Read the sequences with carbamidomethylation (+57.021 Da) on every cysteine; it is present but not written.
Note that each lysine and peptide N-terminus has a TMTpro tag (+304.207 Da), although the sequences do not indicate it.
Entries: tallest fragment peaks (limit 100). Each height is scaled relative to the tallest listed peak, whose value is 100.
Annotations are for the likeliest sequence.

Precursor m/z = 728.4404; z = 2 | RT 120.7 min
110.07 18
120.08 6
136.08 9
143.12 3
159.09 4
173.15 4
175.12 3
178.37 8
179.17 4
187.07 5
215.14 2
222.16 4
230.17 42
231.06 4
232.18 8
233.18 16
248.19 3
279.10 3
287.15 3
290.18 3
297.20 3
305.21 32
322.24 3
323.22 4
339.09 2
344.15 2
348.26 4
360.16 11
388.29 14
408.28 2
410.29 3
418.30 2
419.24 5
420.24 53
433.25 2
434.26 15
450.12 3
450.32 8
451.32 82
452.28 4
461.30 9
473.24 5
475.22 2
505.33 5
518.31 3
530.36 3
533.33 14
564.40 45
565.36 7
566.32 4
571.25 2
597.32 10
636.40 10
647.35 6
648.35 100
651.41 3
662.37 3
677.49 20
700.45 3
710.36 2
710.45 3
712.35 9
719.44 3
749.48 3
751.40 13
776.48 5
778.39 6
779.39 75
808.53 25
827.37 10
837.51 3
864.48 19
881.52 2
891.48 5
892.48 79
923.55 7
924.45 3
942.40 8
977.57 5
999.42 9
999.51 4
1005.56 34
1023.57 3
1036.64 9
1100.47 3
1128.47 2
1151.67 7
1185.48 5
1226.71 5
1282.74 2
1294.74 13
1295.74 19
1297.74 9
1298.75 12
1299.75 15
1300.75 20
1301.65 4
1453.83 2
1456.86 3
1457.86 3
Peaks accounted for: 451.32 -> y(1), 564.40 -> y(2), 677.49 -> y(3), 808.53 -> y(4), 923.55 -> y(5), 1036.64 -> y(6), 420.24 -> b(1), 533.33 -> b(2), 648.35 -> b(3), 779.39 -> b(4), 892.48 -> b(5), 1005.56 -> b(6), 505.33 -> a(2), 751.40 -> a(4), 864.48 -> a(5), 977.57 -> a(6), 719.44 -> p-H2O++, 360.16 -> internal-LDM, 473.24 -> internal-LDML, 305.21 -> intact tag
Call: DLDMLIK (very strong)
Precursor mass error: -0.1 ppm
Explained intensity: 56%
Bond coverage: 6 of 6
Source protein: Nucleobindin-2 (Nucb2, P81117)
Protein's organism: Mus musculus
Observed mass: 1454.866 Da
Residues the ladder does not order: none

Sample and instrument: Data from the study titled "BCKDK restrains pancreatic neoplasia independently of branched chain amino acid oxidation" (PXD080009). This sample is of Mus musculus origin. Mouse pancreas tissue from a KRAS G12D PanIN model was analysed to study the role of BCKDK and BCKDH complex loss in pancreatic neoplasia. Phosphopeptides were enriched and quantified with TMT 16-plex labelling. Recorded for this sample: material: pancreas tissue; extract: phosphopeptide enrichment (Fe-NTA). The proteins had been digested by trypsin. Fragmentation by HCD; spectra measured on Orbitrap Fusion Lumos.